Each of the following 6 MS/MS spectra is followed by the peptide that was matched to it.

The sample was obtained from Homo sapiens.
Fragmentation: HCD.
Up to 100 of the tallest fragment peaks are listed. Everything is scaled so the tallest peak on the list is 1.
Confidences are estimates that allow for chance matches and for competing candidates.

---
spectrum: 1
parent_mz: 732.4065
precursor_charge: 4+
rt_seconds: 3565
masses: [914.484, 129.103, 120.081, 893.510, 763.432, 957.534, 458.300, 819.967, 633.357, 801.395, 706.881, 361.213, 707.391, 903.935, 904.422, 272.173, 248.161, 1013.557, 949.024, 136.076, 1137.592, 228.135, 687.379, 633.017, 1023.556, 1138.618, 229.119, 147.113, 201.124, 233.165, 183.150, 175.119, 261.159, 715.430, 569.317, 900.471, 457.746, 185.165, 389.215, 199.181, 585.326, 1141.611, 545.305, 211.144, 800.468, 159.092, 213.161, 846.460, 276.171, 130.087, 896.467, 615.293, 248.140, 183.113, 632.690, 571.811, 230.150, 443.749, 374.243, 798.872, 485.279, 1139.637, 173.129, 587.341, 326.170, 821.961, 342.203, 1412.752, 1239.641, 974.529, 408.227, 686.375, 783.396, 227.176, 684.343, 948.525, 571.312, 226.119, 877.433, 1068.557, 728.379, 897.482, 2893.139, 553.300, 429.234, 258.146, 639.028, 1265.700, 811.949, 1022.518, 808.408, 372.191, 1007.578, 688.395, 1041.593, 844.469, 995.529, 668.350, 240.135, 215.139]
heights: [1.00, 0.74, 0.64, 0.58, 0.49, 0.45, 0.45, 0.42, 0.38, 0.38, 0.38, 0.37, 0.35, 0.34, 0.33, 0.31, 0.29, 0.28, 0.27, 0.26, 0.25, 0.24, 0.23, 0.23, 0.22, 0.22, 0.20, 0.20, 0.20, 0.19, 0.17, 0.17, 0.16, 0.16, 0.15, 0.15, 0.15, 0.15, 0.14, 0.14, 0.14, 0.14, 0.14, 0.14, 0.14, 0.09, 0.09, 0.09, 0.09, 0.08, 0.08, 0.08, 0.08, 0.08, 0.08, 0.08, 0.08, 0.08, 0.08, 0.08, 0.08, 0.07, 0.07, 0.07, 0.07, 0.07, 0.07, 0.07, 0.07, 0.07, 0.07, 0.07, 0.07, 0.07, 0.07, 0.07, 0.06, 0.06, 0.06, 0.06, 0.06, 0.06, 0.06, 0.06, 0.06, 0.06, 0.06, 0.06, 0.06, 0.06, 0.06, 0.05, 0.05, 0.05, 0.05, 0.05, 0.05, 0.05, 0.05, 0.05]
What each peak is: 147.113 y1 +K, 248.161 y2 +T, 458.300 y4 +PI, 587.341 y5 +E, 715.430 y6 +K, 846.460 y7 +M, 974.529 y8 +Q, 1137.592 y9 +Y, 1265.700 y10 +K, 633.357 y10^2, 1412.752 y11 +F, 706.881 y11^2, 763.432 y12^2 +L, 819.967 y13^2 +L, 893.510 y14^2 +F, 957.534 y15^2 +Q, 229.119 b2 +ID, 585.326 b5 +EKV, 686.375 b6 +T, 801.395 b7 +D, 914.484 b8 +L, 457.746 b8^2, 1013.557 b9 +V, 1141.611 b10 +Q, 571.312 b10^2, 129.103 y1-H2O, 130.087 y1-NH3, 230.150 y2-H2O, 948.525 y15-H2O^2, 949.024 y15-NH3^2, 668.350 b6-H2O, 783.396 b7-H2O, 896.467 b8-H2O, 995.529 b9-H2O, 201.124 a2, 183.150 int PI-CO, 185.165 int LV-CO, 199.181 int LL-CO, 211.144 int PI, 213.161 int LV, 215.139 int IT, 227.176 int LL, 228.135 int VQ, 233.165 int FL-CO, 240.135 int EK-H2O, 258.146 int EK, 261.159 int FL, 276.171 int FK, 374.243 int FLL, 429.234 int VTDL, 120.081 F immonium, 136.076 Y immonium, 571.811 b10^2 isotope
Rank 1: IDEKVTDLVQFLLFKYQMKEPITK 99%

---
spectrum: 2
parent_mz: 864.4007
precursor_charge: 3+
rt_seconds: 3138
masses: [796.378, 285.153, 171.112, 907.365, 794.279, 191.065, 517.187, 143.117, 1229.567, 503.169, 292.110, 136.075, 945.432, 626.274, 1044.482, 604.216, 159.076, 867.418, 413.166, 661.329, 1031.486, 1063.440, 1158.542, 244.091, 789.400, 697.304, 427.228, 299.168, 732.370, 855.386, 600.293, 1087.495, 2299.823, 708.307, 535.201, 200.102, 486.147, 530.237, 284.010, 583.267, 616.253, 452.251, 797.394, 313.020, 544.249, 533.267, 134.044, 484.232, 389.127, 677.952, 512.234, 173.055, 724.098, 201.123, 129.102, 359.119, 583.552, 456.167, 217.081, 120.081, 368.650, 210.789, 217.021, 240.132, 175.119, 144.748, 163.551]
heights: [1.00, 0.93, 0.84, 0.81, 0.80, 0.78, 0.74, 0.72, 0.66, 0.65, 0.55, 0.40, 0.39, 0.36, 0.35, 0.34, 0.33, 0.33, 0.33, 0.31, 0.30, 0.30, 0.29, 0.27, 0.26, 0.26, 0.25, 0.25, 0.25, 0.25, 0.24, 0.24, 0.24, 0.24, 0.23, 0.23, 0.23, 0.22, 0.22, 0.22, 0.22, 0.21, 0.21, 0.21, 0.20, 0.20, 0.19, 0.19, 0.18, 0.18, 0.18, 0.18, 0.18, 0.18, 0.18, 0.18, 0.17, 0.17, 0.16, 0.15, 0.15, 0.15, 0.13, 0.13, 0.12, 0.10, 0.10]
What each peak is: 134.044 y1 +D, 191.065 y2 +G, 292.110 y3 +T, 535.201 y5 +QD, 794.279 y8 +SGD, 907.365 y9 +L, 1063.440 y11 +GV, 171.112 b2 +GI, 285.153 b3 +N, 626.274 b6 +PDE, 697.304 b7 +A, 796.378 b8 +V, 867.418 b9 +A, 1087.495 b11 +YG, 1158.542 b12 +A, 1229.567 b13 +A, 173.055 y2-H2O, 389.127 y4-H2O, 517.187 y5-H2O, 143.117 a2, 159.076 int TG, 200.102 int QA, 201.123 int LS, 217.081 int DT, 244.091 int DQ, 299.168 int AVQ, 359.119 int DQD, 413.166 int PDEA, 456.167 int NPDE, 512.234 int PDEAV, 583.267 int PDEAVA, 136.075 Y immonium
Rank 1: GINPDEAVAYGAAVQAGVLSGDQDTGD via the M+1 peak 90%

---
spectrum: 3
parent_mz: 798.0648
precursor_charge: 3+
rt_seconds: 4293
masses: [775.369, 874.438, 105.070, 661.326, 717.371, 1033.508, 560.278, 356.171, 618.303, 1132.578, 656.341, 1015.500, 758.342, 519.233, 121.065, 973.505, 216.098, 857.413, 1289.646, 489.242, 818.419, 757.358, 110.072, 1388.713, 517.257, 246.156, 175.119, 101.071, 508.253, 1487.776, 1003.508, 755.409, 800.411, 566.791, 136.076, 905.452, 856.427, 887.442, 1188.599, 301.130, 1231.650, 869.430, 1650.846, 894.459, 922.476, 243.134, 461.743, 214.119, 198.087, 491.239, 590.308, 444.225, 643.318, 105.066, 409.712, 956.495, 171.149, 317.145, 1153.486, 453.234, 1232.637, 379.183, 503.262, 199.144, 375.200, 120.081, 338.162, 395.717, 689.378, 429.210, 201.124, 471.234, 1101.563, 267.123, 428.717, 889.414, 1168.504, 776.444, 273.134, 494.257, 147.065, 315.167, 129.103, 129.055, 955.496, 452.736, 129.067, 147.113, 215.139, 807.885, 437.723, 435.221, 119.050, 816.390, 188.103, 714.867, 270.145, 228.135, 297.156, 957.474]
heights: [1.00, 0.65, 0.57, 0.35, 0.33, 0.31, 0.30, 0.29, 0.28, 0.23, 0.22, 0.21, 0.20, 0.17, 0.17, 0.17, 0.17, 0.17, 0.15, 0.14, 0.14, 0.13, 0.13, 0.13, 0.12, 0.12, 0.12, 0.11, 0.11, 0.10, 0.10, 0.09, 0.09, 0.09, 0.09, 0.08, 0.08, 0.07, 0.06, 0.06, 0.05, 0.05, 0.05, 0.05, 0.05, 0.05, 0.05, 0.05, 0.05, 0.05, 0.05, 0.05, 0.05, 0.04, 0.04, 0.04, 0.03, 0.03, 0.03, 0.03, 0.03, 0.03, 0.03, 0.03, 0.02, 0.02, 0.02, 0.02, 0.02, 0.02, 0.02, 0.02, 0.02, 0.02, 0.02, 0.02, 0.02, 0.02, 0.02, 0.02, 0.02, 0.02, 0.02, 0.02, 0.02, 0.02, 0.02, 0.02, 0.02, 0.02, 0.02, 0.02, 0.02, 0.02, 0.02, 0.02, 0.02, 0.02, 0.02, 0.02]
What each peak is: 175.119 y1 +R, 246.156 y2 +A, 375.200 y3 +E, 188.103 y3^2, 489.242 y4 +N, 560.278 y5 +A, 661.326 y6 +T, 775.369 y7 +N, 874.438 y8 +V, 437.723 y8^2, 973.505 y9 +V, 1101.563 y10 +Q, 1188.599 y11 +S, 1289.646 y12 +T, 1388.713 y13 +V, 1487.776 y14 +V, 1650.846 y15 +Y, 894.459 y16^2 +H, 1003.508 y18^2 +FA, 471.234 y4-H2O, 643.318 y6-H2O, 757.358 y7-H2O, 758.342 y7-NH3, 379.183 y7-H2O^2, 856.427 y8-H2O, 857.413 y8-NH3, 428.717 y8-H2O^2, 429.210 y8-NH3^2, 955.496 y9-H2O, 800.411 b14-H2O^2, 171.149 int VV-CO, 198.087 int SQ-H2O, 199.144 int VV, 201.124 int VT, 214.119 int VN, 216.098 int SQ, 228.135 int QV, 273.134 int HY-CO, 297.156 int SQV-H2O, 301.130 int HY, 315.167 int SQV, 317.145 int TSQ, 356.171 int FAH, 519.233 int FAHY, 101.071 Q immonium, 110.072 H immonium, 120.081 F immonium, 136.076 Y immonium
Rank 1: (+42.01)-TSRFAHYVVTSQVVNTANEAR 90%

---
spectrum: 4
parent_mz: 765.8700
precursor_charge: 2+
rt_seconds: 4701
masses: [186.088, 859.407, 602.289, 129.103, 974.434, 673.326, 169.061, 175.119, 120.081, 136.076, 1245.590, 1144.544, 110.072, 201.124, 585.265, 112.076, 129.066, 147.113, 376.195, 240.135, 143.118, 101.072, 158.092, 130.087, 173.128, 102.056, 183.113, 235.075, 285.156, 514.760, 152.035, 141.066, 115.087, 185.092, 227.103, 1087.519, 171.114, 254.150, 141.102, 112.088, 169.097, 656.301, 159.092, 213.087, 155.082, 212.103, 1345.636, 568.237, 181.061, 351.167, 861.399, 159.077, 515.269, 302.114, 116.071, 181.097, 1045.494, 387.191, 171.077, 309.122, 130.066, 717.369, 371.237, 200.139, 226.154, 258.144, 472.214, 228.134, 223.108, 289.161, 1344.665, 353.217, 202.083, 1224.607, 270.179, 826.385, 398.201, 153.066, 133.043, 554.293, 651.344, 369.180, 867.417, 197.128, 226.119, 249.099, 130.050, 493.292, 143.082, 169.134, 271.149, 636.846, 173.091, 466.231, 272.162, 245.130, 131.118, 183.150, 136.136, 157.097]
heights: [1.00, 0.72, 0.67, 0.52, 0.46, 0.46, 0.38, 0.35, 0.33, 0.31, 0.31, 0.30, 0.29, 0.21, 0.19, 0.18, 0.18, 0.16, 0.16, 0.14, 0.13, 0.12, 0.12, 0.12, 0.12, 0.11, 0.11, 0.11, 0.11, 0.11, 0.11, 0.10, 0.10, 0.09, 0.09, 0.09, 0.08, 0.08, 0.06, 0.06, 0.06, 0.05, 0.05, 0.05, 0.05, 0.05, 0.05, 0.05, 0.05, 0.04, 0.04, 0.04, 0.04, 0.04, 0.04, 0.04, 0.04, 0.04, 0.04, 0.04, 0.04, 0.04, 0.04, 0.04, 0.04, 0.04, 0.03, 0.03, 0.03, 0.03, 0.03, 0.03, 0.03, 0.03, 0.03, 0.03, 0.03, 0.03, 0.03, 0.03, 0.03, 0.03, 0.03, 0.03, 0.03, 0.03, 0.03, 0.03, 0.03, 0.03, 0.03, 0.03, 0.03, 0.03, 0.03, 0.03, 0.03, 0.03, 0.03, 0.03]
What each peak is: 175.119 y1 +R, 289.161 y2 +N, 376.195 y3 +S, 602.289 y5 +PE, 673.326 y6 +A, 859.407 y7 +W, 974.434 y8 +D, 1087.519 y9 +I, 1144.544 y10 +G, 1245.590 y11 +T, 1344.665 y12 +V, 186.088 b2 +GQ, 285.156 b3 +V, 271.149 y2-H2O, 585.265 y5-NH3, 656.301 y6-NH3, 169.061 b2-NH3, 369.180 b4-NH3, 158.092 a2, 141.066 int TG-H2O, 141.102 int AP-CO, 143.118 int GI-CO, 159.077 int TG, 169.097 int AP, 171.114 int GI, 173.128 int VT-CO, 183.113 int VT-H2O, 200.139 int QV-CO, 201.124 int VT, 202.083 int SN, 227.103 int PE, 228.134 int QV, 240.135 int VTG-H2O, 254.150 int TGI-H2O, 258.144 int VTG, 272.162 int TGI, 302.114 int DW, 101.072 Q immonium, 102.056 E immonium, 112.088 R-NH3 immonium, 159.092 W immonium
Rank 1: GQVTGIDWAPESNR via the M+1 peak 90%

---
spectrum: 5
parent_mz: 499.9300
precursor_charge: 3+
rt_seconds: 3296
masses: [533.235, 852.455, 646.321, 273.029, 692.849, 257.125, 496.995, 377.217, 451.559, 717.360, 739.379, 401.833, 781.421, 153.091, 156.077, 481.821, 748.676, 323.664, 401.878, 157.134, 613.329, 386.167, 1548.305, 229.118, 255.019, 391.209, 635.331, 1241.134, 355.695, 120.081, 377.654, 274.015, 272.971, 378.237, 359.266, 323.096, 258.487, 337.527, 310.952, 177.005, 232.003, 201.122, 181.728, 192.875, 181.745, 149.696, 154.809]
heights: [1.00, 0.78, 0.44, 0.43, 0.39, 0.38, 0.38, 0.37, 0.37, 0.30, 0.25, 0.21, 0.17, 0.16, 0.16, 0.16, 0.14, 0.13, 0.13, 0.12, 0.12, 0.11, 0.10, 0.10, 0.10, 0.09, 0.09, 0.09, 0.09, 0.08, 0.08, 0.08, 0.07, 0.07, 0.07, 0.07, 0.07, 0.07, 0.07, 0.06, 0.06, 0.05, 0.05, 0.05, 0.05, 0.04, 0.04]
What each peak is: 156.077 y1 +H, 257.125 y2 +T, 386.167 y3 +E, 533.235 y4 +F, 646.321 y5 +L, 323.664 y5^2, 717.360 y6 +A, 635.331 y11^2, 692.849 y12^2 +D, 229.118 b2 +LD, 613.329 b5 +LRD, 355.695 b6^2 +P, 781.421 b7 +A, 391.209 b7^2, 852.455 b8 +A, 201.122 a2, 120.081 F immonium
Rank 1: LDLRDPAALFETH 99%

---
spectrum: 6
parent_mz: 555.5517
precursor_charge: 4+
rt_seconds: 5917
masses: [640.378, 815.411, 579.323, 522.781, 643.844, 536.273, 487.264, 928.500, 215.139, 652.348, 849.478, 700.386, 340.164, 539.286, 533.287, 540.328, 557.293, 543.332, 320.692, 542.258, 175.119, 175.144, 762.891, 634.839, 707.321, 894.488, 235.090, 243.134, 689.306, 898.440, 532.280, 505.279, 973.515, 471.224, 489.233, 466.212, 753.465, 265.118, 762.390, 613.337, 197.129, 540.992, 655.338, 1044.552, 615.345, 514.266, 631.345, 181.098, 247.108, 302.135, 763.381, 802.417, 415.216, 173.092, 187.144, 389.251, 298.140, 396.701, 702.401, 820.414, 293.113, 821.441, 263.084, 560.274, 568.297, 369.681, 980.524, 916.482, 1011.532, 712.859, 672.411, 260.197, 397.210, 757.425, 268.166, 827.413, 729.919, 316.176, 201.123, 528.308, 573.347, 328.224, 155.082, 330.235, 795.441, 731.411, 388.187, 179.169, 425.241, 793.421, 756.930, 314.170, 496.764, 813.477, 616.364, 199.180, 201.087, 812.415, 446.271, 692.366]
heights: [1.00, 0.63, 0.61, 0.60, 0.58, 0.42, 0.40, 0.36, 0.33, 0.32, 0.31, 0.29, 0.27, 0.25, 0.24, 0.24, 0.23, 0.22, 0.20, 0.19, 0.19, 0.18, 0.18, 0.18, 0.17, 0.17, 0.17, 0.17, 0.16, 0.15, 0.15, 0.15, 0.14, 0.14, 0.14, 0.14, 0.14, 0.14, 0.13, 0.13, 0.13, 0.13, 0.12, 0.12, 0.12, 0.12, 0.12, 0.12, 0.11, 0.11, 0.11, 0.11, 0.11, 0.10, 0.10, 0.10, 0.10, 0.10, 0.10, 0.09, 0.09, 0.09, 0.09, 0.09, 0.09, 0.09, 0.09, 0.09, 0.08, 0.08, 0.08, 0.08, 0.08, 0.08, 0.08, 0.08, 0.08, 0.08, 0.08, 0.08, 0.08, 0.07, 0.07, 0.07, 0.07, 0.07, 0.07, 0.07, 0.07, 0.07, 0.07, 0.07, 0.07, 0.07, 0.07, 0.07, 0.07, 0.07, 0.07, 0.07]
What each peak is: 389.251 y3 +NKK, 731.411 y6 +ARD, 973.515 y9 +GNA, 487.264 y9^2, 1044.552 y10 +A, 522.781 y10^2, 579.323 y11^2 +L, 643.844 y12^2 +E, 700.386 y13^2 +L, 756.930 y14^2 +I, 821.441 y15^2 +E, 293.113 b2 +EY, 707.321 b6, 820.414 b7 +I, 514.266 y10-NH3^2, 634.839 y12-H2O^2, 388.187 b3-H2O, 489.233 b4-H2O, 560.274 b5-H2O, 689.306 b6-H2O, 265.118 a2, 302.135 int TAE, 314.170 int AEI, 415.216 int LTAE
Rank 1: EYLTAEILELAGNAARDNKK 90%